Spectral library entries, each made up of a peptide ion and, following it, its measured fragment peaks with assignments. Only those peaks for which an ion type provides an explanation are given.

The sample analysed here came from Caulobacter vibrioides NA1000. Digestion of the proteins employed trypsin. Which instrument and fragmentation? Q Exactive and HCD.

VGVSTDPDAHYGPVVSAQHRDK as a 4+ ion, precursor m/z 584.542
1. 244.129|0.13 "y2-H2O"
2. 256.166|0.09 "b3"
3. 286.103|0.18 "internal STD-H2O"
4. 304.112|0.13 "internal STD"
5. 421.219|0.10 "y7^2+"
6. 522.272|0.17 "y14^3+"
7. 555.302|0.19 "y4"
8. 592.964|1.00 "y16^3+"
9. 597.323|0.26 "y11^2+"
10. 631.311|0.14 "y17^3+"
11. 631.640|0.19 "y17^3+ isotope"
12. 678.853|0.29 "y12^2+"
13. 683.362|0.19 "y5"
14. 694.001|0.41 "y19^3+"
15. 746.033|0.08 "y21^3+"
16. 747.386|0.20 "y13^2+"
17. 747.885|0.22 "y13^2+ isotope"
18. 754.397|0.14 "y6"
19. 782.901|0.32 "y14^2+"
20. 841.430|0.49 "y7"
21. 880.435|0.14 "y16-NH3^2+"
22. 888.944|1.00 "y16^2+"
23. 940.499|0.20 "y8"
24. 946.465|0.36 "y17^2+"
25. 996.984|0.10 "y18^2+"
26. 1040.502|0.17 "y19^2+"
27. 1041.000|0.30 "y19^2+ isotope"
28. 1136.622|0.08 "y10"
29. 1193.640|0.22 "y11"
30. 1356.701|0.13 "y12"
Confidence: very strong, 99%

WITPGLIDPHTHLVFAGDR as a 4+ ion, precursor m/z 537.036
1. 159.092|0.37 "imm(W)"
2. 175.119|0.38 "y1"
3. 272.176|0.97 "a2"
4. 300.170|0.19 "b2"
5. 347.169|0.12 "y3"
6. 417.223|0.12 "y11^3+"
7. 418.204|0.37 "y4"
8. 565.271|0.65 "y5"
9. 576.808|0.12 "y10^2+"
10. 582.311|0.17 "y16^3+"
11. 616.321|0.33 "b11^2+"
12. 625.328|0.93 "y11^2+"
13. 625.827|1.00 "y11^2+ isotope"
14. 664.340|0.16 "y6"
15. 777.427|0.12 "y7"
16. 824.435|0.27 "y15^2+"
17. 997.504|0.12 "y9-H2O"
18. 1015.537|0.13 "y9"
Confidence: very strong, 99%